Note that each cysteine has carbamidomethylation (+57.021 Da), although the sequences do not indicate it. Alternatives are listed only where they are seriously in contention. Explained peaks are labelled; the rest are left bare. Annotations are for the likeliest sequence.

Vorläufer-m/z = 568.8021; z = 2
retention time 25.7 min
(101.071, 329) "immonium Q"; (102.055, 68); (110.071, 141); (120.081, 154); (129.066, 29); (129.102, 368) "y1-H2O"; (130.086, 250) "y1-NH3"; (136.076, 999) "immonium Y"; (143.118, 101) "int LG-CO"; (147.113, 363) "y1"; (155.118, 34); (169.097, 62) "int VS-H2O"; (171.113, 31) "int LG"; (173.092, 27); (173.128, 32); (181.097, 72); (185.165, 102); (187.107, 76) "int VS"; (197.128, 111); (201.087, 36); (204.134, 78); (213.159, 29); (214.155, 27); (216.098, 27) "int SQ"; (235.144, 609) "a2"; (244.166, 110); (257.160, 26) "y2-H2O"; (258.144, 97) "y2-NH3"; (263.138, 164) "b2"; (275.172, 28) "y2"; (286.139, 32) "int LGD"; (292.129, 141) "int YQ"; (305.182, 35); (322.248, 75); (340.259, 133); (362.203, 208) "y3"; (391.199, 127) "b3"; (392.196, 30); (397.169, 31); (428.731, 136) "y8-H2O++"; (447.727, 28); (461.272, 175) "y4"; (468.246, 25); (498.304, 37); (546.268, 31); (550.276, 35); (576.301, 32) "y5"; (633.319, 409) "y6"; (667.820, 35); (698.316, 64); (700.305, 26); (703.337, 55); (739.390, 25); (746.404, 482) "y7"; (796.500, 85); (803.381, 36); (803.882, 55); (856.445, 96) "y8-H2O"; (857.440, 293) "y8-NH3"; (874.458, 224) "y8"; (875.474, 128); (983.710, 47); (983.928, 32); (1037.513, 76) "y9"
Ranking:
1. VYQLGDVSQK	99%
Formula: C50H81N13O17
Monoisotopic mass: 1135.5873 Da
Precursor mass error: +2.0 ppm
Share of listed intensity explained: 74%
Bond coverage: 9 of 9
From protein: Single-stranded DNA-binding protein, mitochondrial (SSBP1, Q04837)
Order not fixed by the main ion series: none

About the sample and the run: Taxonomy: Homo sapiens. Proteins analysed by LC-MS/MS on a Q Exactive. Experimental condition: method: Q Exactive, LC-MS/MS. Fragmented using HCD.